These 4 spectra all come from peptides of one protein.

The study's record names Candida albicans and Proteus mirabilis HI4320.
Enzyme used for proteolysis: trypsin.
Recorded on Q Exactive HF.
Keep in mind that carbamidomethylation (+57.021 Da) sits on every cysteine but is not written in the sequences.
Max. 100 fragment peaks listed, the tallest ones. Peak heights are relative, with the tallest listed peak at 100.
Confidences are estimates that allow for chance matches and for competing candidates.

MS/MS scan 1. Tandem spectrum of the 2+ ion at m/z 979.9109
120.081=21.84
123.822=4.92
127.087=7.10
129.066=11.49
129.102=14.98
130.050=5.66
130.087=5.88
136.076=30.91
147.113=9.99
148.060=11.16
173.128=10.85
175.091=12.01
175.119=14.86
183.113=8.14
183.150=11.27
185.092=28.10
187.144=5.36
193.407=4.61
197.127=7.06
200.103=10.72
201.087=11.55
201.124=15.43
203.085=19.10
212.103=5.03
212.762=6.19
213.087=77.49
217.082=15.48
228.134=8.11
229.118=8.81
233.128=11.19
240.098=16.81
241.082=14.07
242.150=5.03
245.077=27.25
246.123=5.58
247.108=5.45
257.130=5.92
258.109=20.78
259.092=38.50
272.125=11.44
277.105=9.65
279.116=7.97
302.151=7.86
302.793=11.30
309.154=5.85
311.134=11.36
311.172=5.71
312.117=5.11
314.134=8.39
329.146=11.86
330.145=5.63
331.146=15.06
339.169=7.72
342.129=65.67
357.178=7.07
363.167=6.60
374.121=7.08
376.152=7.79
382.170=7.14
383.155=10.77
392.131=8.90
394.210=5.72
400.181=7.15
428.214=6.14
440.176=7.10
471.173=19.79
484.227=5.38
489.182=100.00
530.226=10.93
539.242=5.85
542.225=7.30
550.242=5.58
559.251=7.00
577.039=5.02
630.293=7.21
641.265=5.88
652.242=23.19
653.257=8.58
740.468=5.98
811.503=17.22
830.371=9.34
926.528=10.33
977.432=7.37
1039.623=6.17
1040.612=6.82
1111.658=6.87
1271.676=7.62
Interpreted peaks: y1 +E at 148.060, y2 +E at 277.105, y3 +D at 392.131, y4 +P at 489.182, y5 +Y at 652.242, b2 +AM at 203.085, b3 +V at 302.151, b5 +EQ at 559.251, b6 +A at 630.293, b8 +EA at 830.371, b9 +F at 977.432, y1-H2O at 130.050, y2-H2O at 259.092, y3-H2O at 374.121, y4-H2O at 471.173, b5-NH3 at 542.225, a2 at 175.091, int AEA at 272.125, int EQA-H2O at 311.134, int EQA at 329.146, int MAQ at 331.146, int PDE at 342.129, int VEQ at 357.178, int AQY at 363.167, int YPD at 376.152, int QAEA at 400.181, int VEQA at 428.214, Imm-F at 120.081, Imm-Y at 136.076
Rank 1: AMVEQAEAFMAQYPDEE
Certainty: 0.99

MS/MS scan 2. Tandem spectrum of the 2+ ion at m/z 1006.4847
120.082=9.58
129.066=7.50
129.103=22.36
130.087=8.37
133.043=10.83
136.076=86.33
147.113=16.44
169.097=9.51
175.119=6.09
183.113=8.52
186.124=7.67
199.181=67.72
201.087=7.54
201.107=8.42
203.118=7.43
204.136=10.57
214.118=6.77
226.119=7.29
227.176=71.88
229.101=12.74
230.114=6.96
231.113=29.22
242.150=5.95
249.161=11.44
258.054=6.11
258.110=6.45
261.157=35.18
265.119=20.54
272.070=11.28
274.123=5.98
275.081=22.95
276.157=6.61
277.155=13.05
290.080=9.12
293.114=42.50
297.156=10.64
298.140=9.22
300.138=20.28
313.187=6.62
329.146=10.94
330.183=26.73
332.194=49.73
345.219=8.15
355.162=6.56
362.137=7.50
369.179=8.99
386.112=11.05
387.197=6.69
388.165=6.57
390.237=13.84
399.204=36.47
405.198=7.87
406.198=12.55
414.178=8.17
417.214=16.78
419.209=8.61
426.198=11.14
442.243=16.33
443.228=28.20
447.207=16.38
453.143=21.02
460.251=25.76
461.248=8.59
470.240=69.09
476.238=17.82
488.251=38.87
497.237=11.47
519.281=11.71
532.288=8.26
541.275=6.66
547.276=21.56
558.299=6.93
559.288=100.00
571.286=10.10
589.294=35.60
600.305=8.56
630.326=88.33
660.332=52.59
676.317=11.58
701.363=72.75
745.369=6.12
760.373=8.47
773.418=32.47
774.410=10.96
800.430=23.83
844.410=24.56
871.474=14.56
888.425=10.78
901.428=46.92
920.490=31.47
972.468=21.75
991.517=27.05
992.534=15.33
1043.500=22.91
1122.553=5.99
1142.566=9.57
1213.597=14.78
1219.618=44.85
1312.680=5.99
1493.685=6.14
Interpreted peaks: y1 +K at 147.113, y2 +G at 204.136, y3 +G at 261.157, y4 +A at 332.194, y5 +Q at 460.251, y6 +E at 589.294, y7 +A at 660.332, y8 +L at 773.418, y9 +F at 920.490, y10 +A at 991.517, y11 +M at 1122.553, y12 +P at 1219.618, y14 +CN at 1493.685, b2 +LL at 227.176, b3 +Y at 390.237, b4 +E at 519.281, y1-H2O at 129.103, y1-NH3 at 130.087, y2-H2O at 186.124, y5-NH3 at 443.228, y6-H2O at 571.286, a2 at 199.181, int PMA at 300.138, int AEQ at 329.146, int LYE at 406.198, int NPMA at 414.178, int PMAF at 447.207, int YEC at 453.143, Imm-F at 120.082, Imm-C(cam) at 133.043, Imm-Y at 136.076
Rank 1: LLYECNPMAFLAEQAGGK
Certainty: 0.99

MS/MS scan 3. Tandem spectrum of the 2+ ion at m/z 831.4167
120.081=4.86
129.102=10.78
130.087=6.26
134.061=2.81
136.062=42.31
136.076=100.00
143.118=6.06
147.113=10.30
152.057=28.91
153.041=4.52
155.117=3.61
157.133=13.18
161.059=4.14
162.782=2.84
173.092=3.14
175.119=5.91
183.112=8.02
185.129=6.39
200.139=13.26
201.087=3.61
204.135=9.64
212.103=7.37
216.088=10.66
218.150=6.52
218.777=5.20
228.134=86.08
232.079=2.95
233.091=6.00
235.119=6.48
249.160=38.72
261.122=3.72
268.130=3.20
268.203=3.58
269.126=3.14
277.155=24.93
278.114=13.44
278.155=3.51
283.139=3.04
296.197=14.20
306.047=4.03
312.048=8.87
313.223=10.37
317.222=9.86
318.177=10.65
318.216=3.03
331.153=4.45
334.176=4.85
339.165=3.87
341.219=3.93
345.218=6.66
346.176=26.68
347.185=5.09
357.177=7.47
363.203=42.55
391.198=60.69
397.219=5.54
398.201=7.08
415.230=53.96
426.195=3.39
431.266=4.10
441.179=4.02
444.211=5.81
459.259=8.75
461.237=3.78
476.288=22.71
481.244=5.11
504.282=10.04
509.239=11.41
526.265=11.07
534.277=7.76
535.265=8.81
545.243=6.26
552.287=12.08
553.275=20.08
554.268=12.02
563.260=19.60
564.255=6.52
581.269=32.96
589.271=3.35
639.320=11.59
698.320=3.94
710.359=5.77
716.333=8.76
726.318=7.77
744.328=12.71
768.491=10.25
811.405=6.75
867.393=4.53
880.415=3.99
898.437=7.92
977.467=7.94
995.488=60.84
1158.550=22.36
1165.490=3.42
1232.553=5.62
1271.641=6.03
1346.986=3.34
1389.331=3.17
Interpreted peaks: y1 +K at 147.113, y2 +G at 204.135, y3 +N at 318.177, y4 +P at 415.230, y5 +H at 552.287, y6 +S at 639.320, y7 +A at 710.359, y8 +T at 811.405, y9 +S at 898.437, y10 +P at 995.488, y11 +Y at 1158.550, y12 +I at 1271.641, b3 +GGI at 228.134, b4 +Y at 391.198, b5 +I at 504.282, y1-H2O at 129.102, y1-NH3 at 130.087, y4-H2O at 397.219, y4-NH3 at 398.201, y5-NH3 at 535.265, a3 at 200.139, a4 at 363.203, a5 at 476.288, int TA at 173.092, int PN at 212.103, int HP at 235.119, int IY-CO at 249.160, int YP at 261.122, int PNG at 269.126, int IY at 277.155, int GIY at 334.176, int PSTA at 357.177, int PSTAS at 444.211, int IYPS at 461.237, int PSTASH at 581.269, Imm-Y at 136.076
Rank 1: GGIYIYPSTASHPNGK
Certainty: 0.99

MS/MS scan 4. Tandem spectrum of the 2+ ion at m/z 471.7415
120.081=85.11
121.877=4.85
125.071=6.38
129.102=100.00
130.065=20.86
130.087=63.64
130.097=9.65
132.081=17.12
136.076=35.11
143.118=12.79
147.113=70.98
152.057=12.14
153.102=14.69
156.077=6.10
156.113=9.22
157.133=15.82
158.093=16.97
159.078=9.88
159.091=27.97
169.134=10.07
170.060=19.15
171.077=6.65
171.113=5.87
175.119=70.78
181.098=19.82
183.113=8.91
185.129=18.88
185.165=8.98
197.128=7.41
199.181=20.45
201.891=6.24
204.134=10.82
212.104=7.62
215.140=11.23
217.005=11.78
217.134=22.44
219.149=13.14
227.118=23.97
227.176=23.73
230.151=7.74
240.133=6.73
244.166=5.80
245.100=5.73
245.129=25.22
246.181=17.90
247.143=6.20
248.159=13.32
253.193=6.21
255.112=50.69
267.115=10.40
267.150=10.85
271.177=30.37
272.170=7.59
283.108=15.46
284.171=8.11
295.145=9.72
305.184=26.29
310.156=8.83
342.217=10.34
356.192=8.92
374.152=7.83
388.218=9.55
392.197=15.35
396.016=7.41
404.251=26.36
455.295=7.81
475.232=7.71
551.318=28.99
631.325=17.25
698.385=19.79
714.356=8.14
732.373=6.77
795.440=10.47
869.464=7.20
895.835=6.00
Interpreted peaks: y1 +K at 147.113, y2 +T at 248.159, y3 +G at 305.184, y4 +V at 404.251, y5 +F at 551.318, y6 +F at 698.385, y7 +P at 795.440, b2 +M(ox)P at 245.100, y1-H2O at 129.102, y1-NH3 at 130.087, y2-H2O at 230.151, b2-CH4SO at 181.098, b3-H2O at 374.152, b4-CH4SO at 475.232, b6-CH4SO at 631.325, b7-CH4SO at 732.373, int PFF at 392.197, Imm-F at 120.081
Rank 1: M(ox)PFFVGTK
Certainty: 0.99

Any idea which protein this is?
Fructose-1,6-bisphosphatase class 1 (fbp, B4F298, Proteus mirabilis).

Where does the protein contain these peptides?
GGIYIYPSTASHPNGK (256-271), LLYECNPMAFLAEQAGGK (274-291), MPFFVGTK (311-318), AMVEQAEAFMAQYPDEE (319-335).

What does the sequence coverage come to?
In residues: 59 of 335, or 18%.